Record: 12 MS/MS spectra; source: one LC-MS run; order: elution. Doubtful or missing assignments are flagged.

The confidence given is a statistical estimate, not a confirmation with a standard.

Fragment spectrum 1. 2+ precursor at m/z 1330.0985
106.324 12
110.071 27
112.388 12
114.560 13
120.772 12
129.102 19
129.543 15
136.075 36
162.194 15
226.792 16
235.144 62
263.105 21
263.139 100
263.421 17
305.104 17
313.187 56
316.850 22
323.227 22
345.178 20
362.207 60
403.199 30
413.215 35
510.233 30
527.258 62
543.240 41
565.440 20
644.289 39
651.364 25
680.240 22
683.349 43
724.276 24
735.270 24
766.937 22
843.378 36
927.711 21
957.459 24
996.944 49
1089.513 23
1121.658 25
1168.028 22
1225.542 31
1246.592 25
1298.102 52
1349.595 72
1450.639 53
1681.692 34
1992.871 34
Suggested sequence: YVVM(+15.99)SAPSKDDTPM(+31.99)FVC(+57.02)GVNHEK
Reliability: about even
Next best: none close
Interpreted peaks: {"imm. H": 110.071, "y1-H2O": 129.102, "imm. Y": 136.075, "a2": 235.144, "b2": 263.139, "int. PSK": 313.187, "b3": 362.207, "y3": 413.215, "y4-NH3": 510.233, "y4": 527.258, "int. PSKDD": 543.240, "int. PSKDDT": 644.289, "y6": 683.349, "int. PM(+31.99)FVC(+57.02)G": 724.276, "y7": 843.378, "y17++": 996.944, "y9": 1089.513, "b12-CH4SO": 1246.592, "precursor-CH4SO++": 1298.102, "y11": 1349.595, "y12": 1450.639, "y17": 1992.871}

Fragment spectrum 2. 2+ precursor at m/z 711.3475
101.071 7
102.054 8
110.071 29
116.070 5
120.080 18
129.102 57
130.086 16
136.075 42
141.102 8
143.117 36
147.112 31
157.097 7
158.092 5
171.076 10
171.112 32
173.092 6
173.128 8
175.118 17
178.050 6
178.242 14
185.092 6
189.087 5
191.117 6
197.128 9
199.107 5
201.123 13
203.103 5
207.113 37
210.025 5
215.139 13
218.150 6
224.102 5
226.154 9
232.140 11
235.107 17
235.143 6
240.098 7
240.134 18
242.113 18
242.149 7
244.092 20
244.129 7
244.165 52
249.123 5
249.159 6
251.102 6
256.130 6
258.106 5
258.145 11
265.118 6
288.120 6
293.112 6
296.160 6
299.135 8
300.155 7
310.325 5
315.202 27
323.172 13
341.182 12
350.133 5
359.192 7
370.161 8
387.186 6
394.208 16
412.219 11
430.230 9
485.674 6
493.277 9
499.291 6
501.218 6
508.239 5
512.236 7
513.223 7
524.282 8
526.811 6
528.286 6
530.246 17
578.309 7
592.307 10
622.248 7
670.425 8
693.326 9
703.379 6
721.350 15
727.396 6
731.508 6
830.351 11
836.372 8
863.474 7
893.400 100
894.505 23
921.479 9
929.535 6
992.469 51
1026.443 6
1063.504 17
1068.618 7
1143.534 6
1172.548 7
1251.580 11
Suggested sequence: no confident match

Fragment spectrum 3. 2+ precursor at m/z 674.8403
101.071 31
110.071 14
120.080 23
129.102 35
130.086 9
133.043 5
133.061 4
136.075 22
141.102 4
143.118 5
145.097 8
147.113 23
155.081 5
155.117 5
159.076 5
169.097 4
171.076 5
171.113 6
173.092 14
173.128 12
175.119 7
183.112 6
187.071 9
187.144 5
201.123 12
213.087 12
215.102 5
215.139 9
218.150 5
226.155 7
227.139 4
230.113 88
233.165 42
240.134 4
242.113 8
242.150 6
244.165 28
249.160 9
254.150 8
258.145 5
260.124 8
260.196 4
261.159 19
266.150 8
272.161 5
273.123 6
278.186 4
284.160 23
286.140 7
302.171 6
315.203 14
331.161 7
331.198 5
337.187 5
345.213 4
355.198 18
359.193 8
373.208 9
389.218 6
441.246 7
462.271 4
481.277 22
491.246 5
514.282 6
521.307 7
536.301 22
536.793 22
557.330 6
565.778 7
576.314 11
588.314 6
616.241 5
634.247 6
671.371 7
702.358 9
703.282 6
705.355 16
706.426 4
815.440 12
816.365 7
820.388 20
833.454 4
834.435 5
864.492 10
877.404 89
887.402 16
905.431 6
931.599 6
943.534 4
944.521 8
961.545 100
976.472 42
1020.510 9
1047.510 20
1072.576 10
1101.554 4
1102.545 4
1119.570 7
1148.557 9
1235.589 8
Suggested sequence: LSTAVGDEGGFAPK
Reliability: almost certain
Next best: none close
Modified residues: none | Theoretical neutral mass: 1347.6670 Da | Intensity explained: 41% | Protein match: Enolase (eno, A0A2A6EF08) | Taxon: Prevotella intermedia | Peptide ends: one end was not made by the enzyme
Interpreted peaks: {"imm. F": 120.080, "y1-H2O": 129.102, "y1-NH3": 130.086, "y1": 147.113, "a2": 173.128, "b2-H2O": 183.112, "b2": 201.123, "y2-H2O": 226.155, "y2-NH3": 227.139, "int. STA-H2O": 242.113, "y2": 244.165, "int. TAV-H2O": 254.150, "int. STA": 260.124, "int. TAV": 272.161, "b3-H2O": 284.160, "b3": 302.171, "y3": 315.203, "a4": 345.213, "b4-H2O": 355.198, "int. STAV": 359.193, "b4": 373.208, "y4": 462.271, "y12-H2O++": 565.778, "y6": 576.314, "y7": 705.355, "y8": 820.388, "y9": 877.404, "b10": 887.402, "y10": 976.472, "y11": 1047.510, "y12": 1148.557, "y13": 1235.589}

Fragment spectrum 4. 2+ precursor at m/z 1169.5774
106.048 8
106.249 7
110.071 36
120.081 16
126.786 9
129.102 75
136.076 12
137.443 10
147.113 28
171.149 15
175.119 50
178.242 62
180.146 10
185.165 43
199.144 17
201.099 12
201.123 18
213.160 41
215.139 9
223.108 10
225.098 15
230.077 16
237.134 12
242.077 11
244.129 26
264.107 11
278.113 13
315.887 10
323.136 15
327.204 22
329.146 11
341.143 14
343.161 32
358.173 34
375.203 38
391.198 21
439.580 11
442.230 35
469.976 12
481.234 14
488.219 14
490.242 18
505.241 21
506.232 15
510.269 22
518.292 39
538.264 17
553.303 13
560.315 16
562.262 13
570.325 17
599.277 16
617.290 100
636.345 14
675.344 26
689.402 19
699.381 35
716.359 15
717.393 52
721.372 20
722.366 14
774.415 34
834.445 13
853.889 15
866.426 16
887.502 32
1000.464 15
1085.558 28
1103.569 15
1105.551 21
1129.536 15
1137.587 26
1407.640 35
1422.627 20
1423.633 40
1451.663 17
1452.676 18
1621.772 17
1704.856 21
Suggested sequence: VLNDKFGITDGLM(+15.99)TTVHSTTAT
Reliability: highly likely
Next best: none close
Modified residues: oxidation on M13 | Theoretical neutral mass: 2337.1522 Da | Intensity explained: 44% | Peptide ends: one end was not made by the enzyme
Interpreted peaks: {"imm. H": 110.071, "imm. F": 120.081, "a2": 185.165, "b2": 213.160, "b3": 327.204, "int. LND": 343.161, "int. NDK": 358.173, "int. DKF": 391.198, "b4": 442.230, "int. NDKF": 505.241, "b5-NH3": 553.303, "b5": 570.325, "y6-H2O": 599.277, "y6": 617.290, "a6": 689.402, "b6-H2O": 699.381, "y7": 716.359, "b6": 717.393, "b7": 774.415, "b8": 887.502, "b10-H2O": 1085.558, "b10": 1103.569, "precursor-CH4SO++": 1137.587, "y14": 1451.663, "y14 M+1": 1452.676, "y16": 1621.772, "b16-NH3": 1704.856}

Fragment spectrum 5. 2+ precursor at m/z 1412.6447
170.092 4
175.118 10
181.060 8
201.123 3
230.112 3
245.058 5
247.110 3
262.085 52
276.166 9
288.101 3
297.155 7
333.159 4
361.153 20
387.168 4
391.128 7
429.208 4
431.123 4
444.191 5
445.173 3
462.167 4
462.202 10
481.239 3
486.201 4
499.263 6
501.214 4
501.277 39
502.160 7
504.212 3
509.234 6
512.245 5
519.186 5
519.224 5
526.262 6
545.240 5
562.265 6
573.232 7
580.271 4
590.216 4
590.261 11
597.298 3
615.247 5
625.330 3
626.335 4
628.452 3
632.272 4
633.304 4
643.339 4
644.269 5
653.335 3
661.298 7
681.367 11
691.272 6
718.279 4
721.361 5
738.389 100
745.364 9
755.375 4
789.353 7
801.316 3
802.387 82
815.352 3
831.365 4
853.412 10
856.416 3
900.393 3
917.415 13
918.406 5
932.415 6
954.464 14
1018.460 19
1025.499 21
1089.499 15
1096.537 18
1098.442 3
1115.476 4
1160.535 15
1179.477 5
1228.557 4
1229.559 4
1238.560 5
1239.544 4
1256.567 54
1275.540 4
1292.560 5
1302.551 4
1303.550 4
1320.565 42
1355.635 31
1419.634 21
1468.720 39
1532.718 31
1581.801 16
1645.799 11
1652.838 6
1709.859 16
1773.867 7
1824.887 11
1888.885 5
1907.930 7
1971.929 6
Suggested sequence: NMVTGAAQM(+31.99)DGAILVC(+57.02)AATDGPM(+15.99)PQTR
Reliability: highly likely
Next best: none close
Modified residues: dioxidation on M9, carbamidomethylation on C16 and oxidation on M23 | Theoretical neutral mass: 2823.2660 Da | Intensity explained: 66% | Protein match: Elongation factor Tu (tuf, A0A2G9IHV0) | Taxon: Prevotella intermedia
Interpreted peaks: {"y1": 175.118, "int. TGA": 230.112, "y2": 276.166, "b5-NH3": 486.201, "y4": 501.277, "y6-CH4SO": 681.367, "y7-CH4SO": 738.389, "y6": 745.364, "y7": 802.387, "y8-CH4SO": 853.412, "y8-NH3": 900.393, "y8": 917.415, "y9-CH4SO": 954.464, "y9": 1018.460, "y10-CH4SO": 1025.499, "y10": 1089.499, "y11-CH4SO": 1096.537, "y11": 1160.535, "b12": 1179.477, "y12-CH4SO": 1256.567, "b13-NH3": 1275.540, "b13": 1292.560, "y12-H2O": 1302.551, "y12-NH3": 1303.550, "y12": 1320.565, "y13-CH4SO": 1355.635, "y13": 1419.634, "y14-CH4SO": 1468.720, "y14": 1532.718, "y15-CH4SO": 1581.801, "y15": 1645.799, "y16-CH4SO": 1652.838, "y17-CH4SO": 1709.859, "y17": 1773.867, "y18-CH4SO": 1824.887, "y18": 1888.885}

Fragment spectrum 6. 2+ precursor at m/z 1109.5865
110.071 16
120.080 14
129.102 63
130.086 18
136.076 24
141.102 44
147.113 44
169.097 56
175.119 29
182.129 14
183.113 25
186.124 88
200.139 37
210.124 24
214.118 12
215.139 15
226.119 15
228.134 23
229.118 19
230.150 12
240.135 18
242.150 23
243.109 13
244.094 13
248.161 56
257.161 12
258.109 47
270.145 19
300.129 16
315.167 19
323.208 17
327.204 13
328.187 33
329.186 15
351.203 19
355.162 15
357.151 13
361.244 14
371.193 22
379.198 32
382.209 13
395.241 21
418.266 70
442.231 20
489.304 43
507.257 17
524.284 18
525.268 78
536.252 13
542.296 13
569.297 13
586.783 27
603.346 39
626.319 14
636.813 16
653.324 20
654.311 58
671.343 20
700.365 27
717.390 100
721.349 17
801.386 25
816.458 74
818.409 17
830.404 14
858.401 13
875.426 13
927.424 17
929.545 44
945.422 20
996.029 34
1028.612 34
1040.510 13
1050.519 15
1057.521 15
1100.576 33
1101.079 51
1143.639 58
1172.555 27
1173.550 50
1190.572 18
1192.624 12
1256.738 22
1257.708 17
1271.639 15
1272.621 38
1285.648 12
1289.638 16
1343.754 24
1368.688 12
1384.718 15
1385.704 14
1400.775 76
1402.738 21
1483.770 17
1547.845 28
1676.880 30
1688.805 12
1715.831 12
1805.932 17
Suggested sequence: unknown

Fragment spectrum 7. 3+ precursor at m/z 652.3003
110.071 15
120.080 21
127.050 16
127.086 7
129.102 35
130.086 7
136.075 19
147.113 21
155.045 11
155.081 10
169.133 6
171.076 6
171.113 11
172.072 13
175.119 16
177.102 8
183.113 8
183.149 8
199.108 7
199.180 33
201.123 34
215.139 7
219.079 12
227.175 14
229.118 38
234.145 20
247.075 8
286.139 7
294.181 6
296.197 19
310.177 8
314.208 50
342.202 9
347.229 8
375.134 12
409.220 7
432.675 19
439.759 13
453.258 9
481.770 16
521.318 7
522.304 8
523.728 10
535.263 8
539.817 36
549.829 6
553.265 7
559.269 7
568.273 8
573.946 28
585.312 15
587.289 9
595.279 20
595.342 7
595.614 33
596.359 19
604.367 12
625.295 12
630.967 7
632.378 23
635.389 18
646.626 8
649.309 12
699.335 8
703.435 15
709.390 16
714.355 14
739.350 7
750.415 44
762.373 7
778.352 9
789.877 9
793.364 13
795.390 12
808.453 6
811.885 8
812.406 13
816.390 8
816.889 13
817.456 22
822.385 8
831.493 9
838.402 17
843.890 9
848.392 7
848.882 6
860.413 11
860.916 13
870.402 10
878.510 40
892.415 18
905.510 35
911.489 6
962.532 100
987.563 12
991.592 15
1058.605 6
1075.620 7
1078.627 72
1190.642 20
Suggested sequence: GNPTVEVEVTLENGVM(+15.99)GR and a calcium ion in place of two protons (+37.947 Da), position not fixed by the fragments
Reliability: about even
Next best: none close
Interpreted peaks: {"b2-NH3": 155.045, "b2": 172.072, "y1": 175.119, "y5": 535.263, "y6-CH4SO": 585.312, "y16+++": 595.279, "y16+++ M+1": 595.614, "precursor-CH4SO+++": 630.967, "precursor-NH3+++": 646.626, "y6": 649.309, "y7-CH4SO": 714.355, "y7": 778.352, "y14++": 793.364, "y15-CH4SO++": 811.885, "y15++": 843.890, "y16-CH4SO++": 860.413, "y16-CH4SO++ M+1": 860.916, "y16++": 892.415}

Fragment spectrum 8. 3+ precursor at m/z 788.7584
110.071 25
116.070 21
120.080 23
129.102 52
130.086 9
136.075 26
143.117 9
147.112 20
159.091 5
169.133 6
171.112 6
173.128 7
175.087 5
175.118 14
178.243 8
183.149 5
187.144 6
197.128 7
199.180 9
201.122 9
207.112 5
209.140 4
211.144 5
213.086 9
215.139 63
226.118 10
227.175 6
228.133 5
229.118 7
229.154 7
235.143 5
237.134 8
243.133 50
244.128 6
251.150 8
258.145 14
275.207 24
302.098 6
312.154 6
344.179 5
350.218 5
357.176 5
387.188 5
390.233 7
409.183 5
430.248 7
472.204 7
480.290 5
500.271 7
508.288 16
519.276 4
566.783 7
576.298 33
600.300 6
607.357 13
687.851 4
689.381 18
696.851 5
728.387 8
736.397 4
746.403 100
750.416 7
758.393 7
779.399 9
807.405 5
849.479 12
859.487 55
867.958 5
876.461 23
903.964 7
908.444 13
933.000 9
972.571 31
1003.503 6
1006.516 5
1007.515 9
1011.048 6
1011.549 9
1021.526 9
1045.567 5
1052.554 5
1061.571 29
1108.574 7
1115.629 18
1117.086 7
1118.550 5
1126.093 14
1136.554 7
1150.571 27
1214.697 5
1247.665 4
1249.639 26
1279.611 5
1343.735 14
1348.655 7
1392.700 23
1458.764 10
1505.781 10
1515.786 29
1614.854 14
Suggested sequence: IETGVIHVGDEVE(+14.02)LLGLGEDKK
Reliability: highly likely
Next best: none close
Modified residues: methylation on E13 | Theoretical neutral mass: 2363.2584 Da | Intensity explained: 74% | Protein match: Elongation factor Tu (tuf, A0A2G9IHV0) | Taxon: Prevotella intermedia
Interpreted peaks: {"imm. H": 110.071, "y1-H2O": 129.102, "y1-NH3": 130.086, "int. LG-CO": 143.117, "y1": 147.112, "int. LG": 171.112, "int. LL-CO": 199.180, "int. EV-CO": 201.122, "int. HV-CO": 209.140, "a2": 215.139, "int. LL": 227.175, "int. GLG": 228.133, "int. EV": 229.118, "int. HV": 237.134, "b2": 243.133, "int. DK": 244.128, "int. IH": 251.150, "int. TGV": 258.145, "y2": 275.207, "int. GDE": 302.098, "b3": 344.179, "int. VIH": 350.218, "int. GLGE": 357.176, "int. ETGV": 387.188, "y3": 390.233, "int. HVGD": 409.183, "y8++": 430.248, "b5": 500.271, "y4": 519.276, "b11-H2O++": 566.783, "y5": 576.298, "b13-H2O++": 687.851, "y6": 689.381, "b13++": 696.851, "y7-H2O": 728.387, "y7": 746.403, "b7": 750.416, "y14++": 758.393, "b8": 849.479, "y8": 859.487, "y16++": 876.461, "y17++": 933.000, "y9": 972.571, "y19++": 1011.048, "y19++ M+1": 1011.549, "b10": 1021.526, "y20++": 1061.571, "y10": 1115.629, "y21-H2O++": 1117.086, "y21++": 1126.093, "b11": 1150.571, "y11": 1214.697, "b12": 1249.639, "y12": 1343.735, "b13": 1392.700, "y13": 1458.764, "b14": 1505.781, "y14": 1515.786, "y15": 1614.854}

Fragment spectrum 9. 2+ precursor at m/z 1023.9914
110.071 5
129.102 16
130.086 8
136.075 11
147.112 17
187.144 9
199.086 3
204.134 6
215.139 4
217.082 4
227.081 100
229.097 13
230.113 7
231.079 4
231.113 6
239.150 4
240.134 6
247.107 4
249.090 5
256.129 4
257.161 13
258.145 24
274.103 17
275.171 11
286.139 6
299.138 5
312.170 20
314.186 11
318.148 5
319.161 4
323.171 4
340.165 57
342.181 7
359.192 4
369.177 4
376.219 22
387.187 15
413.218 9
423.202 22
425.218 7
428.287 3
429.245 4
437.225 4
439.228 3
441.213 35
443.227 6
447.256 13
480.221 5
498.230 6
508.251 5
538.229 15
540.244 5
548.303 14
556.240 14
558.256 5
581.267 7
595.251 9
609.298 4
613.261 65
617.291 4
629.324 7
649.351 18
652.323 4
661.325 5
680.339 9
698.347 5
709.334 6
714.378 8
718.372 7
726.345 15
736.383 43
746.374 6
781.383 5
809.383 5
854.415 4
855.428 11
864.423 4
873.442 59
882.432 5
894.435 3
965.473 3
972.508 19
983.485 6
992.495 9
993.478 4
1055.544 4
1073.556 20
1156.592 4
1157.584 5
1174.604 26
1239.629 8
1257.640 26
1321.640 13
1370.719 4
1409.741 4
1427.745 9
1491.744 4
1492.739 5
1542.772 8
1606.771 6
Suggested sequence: no peptide assigned

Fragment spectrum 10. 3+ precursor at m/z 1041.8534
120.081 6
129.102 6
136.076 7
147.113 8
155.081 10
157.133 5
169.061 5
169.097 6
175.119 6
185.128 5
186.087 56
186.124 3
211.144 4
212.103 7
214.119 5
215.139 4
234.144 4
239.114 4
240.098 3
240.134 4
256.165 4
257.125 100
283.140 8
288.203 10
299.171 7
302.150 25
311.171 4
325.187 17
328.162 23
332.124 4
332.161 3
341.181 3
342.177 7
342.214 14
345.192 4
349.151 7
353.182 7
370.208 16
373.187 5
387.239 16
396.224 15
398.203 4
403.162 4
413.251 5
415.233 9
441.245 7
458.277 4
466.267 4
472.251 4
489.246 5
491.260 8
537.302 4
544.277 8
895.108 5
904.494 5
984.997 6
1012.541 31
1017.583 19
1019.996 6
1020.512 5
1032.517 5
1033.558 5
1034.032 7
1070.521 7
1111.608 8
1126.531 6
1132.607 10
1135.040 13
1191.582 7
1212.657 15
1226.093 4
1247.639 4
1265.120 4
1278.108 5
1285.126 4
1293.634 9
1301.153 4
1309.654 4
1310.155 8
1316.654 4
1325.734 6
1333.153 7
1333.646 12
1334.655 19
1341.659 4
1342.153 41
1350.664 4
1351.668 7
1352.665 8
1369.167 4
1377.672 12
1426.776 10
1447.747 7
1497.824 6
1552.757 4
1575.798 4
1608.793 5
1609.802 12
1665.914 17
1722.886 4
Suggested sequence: ANAIAPGFIETAM(+31.99)TQQLSDDIRKEWASK
Reliability: highly likely
Next best: none close
Modified residues: dioxidation on M13 | Theoretical neutral mass: 3122.5343 Da | Intensity explained: 55% | Protein match: 3-oxoacyl-[acyl-carrier-protein] reductase (fabG, A0A0H5BA35) | Taxon: Prevotella intermedia
Interpreted peaks: {"imm. F": 120.081, "y1-H2O": 129.102, "y1": 147.113, "int. PG": 155.081, "int. AI-CO": 157.133, "b2-NH3": 169.061, "int. AP": 169.097, "int. AI": 185.128, "b2": 186.087, "y2": 234.144, "b3-H2O": 239.114, "b3-NH3": 240.098, "int. AIA": 256.165, "b3": 257.125, "int. NAI": 299.171, "int. PGF": 302.150, "a4": 342.214, "b4-NH3": 353.182, "b4": 370.208, "int. APGF": 373.187, "a5": 413.251, "int. PGFI": 415.233, "b5": 441.245, "y4": 491.260, "int. PGFIE": 544.277, "y7": 904.494, "y8": 1017.583, "y17++": 1019.996, "y18++": 1070.521, "y19-NH3++": 1126.531, "y9": 1132.607, "y19++": 1135.040, "y20++": 1191.582, "y10": 1247.639, "y21++": 1265.120, "y22++": 1293.634, "y11-H2O": 1316.654, "y23-H2O++": 1333.153, "y23-NH3++": 1333.646, "y23++": 1342.153, "y24-NH3++": 1369.167, "y24++": 1377.672, "y12": 1447.747, "y13": 1575.798}

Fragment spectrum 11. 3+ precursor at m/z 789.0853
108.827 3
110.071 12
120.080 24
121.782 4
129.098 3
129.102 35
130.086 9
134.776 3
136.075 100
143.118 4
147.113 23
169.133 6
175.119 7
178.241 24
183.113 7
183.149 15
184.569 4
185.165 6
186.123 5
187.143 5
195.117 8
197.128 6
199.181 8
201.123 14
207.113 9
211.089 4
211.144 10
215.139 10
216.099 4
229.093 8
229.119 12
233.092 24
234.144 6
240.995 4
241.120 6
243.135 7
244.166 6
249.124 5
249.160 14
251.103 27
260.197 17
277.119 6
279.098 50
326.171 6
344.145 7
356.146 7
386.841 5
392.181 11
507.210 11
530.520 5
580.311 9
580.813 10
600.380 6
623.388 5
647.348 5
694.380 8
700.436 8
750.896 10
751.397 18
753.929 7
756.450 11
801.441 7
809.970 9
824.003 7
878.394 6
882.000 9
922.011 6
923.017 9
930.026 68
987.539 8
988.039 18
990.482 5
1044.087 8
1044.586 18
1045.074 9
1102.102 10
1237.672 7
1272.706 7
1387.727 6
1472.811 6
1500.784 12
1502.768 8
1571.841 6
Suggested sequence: YDLDPE(+14.02)ILRPYFELNNVIK
Reliability: less likely
Next best: none close
Interpreted peaks: {"imm. F": 120.080, "y1-H2O": 129.102, "y1-NH3": 130.086, "imm. Y": 136.075, "y1": 147.113, "a2": 251.103, "y2": 260.197, "b2": 279.098, "int. LDP": 326.171, "int. DLD": 344.145, "int. DPE(+14.02)": 356.146, "b3": 392.181, "b4": 507.210, "int. PE(+14.02)ILR": 623.388, "y6": 700.436, "y13++": 809.970, "y15++": 930.026, "y16++": 987.539, "y16++ M+1": 988.039, "y17++": 1044.087, "y17++ M+1": 1044.586}

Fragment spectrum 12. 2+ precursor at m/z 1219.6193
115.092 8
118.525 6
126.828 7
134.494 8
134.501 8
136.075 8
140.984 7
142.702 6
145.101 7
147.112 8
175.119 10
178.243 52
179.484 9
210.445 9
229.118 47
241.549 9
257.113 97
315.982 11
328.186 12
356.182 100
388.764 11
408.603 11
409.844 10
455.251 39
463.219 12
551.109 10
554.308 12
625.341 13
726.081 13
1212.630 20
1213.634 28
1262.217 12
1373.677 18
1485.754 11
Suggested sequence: (+42.01)-DVVVVGINDLC(+57.02)PVDYLAYMLK
Reliability: less likely
Next best: none close
Interpreted peaks: {"imm. Y": 136.075, "y1": 147.112, "a2": 229.118, "b2": 257.113, "a3": 328.186, "b3": 356.182, "b4": 455.251, "int. DYLA": 463.219, "b5": 554.308, "y5": 625.341, "y10": 1212.630, "y10 M+1": 1213.634, "y12": 1485.754}

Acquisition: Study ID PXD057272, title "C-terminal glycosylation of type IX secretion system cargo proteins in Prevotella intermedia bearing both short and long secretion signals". The sample analysed here came from Prevotella intermedia ATCC 25611 = DSM 20706. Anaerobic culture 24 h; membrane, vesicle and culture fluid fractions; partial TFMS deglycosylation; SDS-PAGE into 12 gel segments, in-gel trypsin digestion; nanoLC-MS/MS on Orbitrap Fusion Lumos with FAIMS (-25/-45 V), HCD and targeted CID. Protease: trypsin. The data come from Orbitrap Fusion Lumos.